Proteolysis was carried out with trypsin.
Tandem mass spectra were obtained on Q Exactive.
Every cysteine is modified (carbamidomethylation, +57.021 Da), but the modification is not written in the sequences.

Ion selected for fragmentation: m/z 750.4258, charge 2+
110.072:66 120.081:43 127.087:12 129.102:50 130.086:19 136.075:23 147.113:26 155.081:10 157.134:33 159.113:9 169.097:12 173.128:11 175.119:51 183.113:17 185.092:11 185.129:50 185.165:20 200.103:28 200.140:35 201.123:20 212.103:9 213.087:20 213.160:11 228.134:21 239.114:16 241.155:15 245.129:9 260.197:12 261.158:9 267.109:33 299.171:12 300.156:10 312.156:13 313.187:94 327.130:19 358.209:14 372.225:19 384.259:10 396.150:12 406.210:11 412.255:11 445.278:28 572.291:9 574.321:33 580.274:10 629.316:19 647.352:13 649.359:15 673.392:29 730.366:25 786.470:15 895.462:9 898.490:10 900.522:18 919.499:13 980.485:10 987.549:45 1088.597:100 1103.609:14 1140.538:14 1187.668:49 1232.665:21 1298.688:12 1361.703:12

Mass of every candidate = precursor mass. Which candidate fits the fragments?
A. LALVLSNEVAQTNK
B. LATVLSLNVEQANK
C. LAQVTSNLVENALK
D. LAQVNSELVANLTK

Final answer: C, LAQVTSNLVENALK. Matched fragment ions of the b and y series: 3 for A, 3 for B, 13 for C and 6 for D.

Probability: 99%
Interpreted peaks: 1088.60 is y(10); 313.19 is b(3); 129.10 is y(1)-H2O; 185.13 is b(2); 1187.67 is y(11); 987.55 is y(9); 200.14 is internal QV-CO; 157.13 is a(2); 574.32 is y(5); 673.39 is y(6); 200.10 is internal AQ; 445.28 is y(4); 147.11 is y(1); 228.13 is internal QV; 201.12 is internal VT; 185.17 is internal LV-CO; 130.09 is y(1)-NH3; 900.52 is y(8); 183.11 is internal VT-H2O; 649.36 is y(12)-H2O++; 786.47 is y(7); 260.20 is y(2); 299.17 is internal AQV; 1298.69 is y(12)-NH3; 412.26 is b(4); 213.16 is internal LV; 173.13 is internal VT-CO; 384.26 is a(4)
Apparently also in the isolation window: HEEAIQFLEGAVR (2+, m/z 749.89): 175.12 is y(1); 267.11 is b(2); 396.15 is b(3); 580.27 is b(5); 919.50 is y(8); 1232.67 is y(11); 1361.70 is y(12)